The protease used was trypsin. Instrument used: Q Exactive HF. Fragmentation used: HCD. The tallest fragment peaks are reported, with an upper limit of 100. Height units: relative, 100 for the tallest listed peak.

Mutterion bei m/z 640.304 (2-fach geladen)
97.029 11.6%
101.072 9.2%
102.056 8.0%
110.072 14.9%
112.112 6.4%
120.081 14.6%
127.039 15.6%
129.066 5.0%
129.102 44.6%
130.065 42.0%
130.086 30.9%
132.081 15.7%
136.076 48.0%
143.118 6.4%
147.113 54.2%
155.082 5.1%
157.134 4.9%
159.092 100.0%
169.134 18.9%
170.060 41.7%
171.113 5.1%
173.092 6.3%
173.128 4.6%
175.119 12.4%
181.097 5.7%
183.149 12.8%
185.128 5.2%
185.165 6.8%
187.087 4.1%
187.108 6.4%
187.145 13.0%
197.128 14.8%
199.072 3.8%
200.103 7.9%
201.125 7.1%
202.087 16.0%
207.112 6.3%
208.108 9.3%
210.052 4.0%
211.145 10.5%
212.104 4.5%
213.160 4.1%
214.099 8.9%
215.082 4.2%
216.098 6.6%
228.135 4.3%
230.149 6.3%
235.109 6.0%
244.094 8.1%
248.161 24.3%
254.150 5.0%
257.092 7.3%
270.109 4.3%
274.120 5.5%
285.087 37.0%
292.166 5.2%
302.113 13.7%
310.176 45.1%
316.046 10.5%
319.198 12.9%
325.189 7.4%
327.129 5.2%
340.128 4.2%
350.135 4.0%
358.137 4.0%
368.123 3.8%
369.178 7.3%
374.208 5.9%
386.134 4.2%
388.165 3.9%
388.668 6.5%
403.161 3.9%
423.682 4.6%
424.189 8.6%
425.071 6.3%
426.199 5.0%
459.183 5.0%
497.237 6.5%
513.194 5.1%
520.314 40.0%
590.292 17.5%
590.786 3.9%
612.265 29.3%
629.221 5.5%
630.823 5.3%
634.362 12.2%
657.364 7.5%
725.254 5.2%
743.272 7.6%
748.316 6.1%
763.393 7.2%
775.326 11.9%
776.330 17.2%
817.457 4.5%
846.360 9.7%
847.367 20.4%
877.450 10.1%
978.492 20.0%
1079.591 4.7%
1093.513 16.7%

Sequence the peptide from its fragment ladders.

Precursor record: m/z 640.304 | charge 2+ | neutral mass 1278.593 Da.

y ladder, starting at 19.018 for water plus a proton, read from the C-terminus:
y1 147.113: +128.095 = K
y2 310.176: +163.063 = Y
y4 520.314: +210.138 = perhaps L/I + P (order unknown)
y5 634.362: +114.048 = N
y6 763.393: +129.031 = E
y7 877.450: +114.057 = N
y8 978.492: +101.042 = T
y9 1093.513: +115.021 = D
Intact peptide (MH+) less the final y ion: 186.09 = W

b series, read from the N-terminus, beginning at a proton (1.007):
b2 302.113: +301.106 = perhaps D + W (order unknown)
b3 403.161: +101.048 = T

These singly charged ions give only part of the sequence: WDTNEN{210.138}YK.

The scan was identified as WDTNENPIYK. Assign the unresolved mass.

210.138 = PI (calculated 210.137)
Whole peptide: calculated 1278.588 Da, measured 1278.593.

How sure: 99%
Peak labels: y1 = 147.113; y2 = 310.176; y4 = 520.314; y5 = 634.362; y6 = 763.393; y7 = 877.450; y8 = 978.492; y9 = 1093.513; b2 = 302.113; b3 = 403.161; y1-H2O = 129.102; y1-NH3 = 130.086; y2-H2O = 292.166; b5-NH3 = 629.221; b6-NH3 = 743.272; a2 = 274.120; internal-NPI = 325.189; internal-NEN-H2O = 340.128; internal-NEN = 358.137; internal-PIY = 374.208; internal-TNEN = 459.183; imm. E = 102.056; imm. Y = 136.076; imm. W = 159.092